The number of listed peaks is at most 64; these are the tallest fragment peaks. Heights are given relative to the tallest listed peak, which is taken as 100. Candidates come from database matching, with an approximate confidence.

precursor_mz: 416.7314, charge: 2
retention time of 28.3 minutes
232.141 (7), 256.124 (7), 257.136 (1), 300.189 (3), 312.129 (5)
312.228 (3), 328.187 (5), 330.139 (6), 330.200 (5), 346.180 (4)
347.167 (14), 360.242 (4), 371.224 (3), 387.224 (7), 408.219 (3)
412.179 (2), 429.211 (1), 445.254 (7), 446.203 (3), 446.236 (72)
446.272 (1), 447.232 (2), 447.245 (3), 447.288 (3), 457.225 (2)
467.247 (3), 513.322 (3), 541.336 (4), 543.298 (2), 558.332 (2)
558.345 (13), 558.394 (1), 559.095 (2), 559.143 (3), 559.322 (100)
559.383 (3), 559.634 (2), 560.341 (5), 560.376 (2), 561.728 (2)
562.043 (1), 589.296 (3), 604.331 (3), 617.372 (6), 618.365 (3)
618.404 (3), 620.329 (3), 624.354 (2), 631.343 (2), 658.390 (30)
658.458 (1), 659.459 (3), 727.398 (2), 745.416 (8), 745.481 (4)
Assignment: SSVLVN[Deamidated]GR 98%
Elemental formula: C34H61N11O13 | Mass error: +3.9 ppm | Share of listed intensity explained: 65% | Bond coverage: 6 of 7
Explained peaks: 232.141 is y2 | 347.167 is y3 | 446.236 is y4 | 559.322 is y5 | 658.390 is y6 | 745.416 is y7 | 387.224 is b4 | 330.139 is y3-17 | 429.211 is y4-17 | 408.219 is precursor-17^2 | 312.228 is int(VLV) | 328.187 is int(LVN[Deamidated])

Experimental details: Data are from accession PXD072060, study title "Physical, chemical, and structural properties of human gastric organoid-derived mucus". The study's record names Homo sapiens and Sus scrofa domesticus. The peptides result from digestion with trypsin. Data acquired on Bruker Daltonics timsTOF series.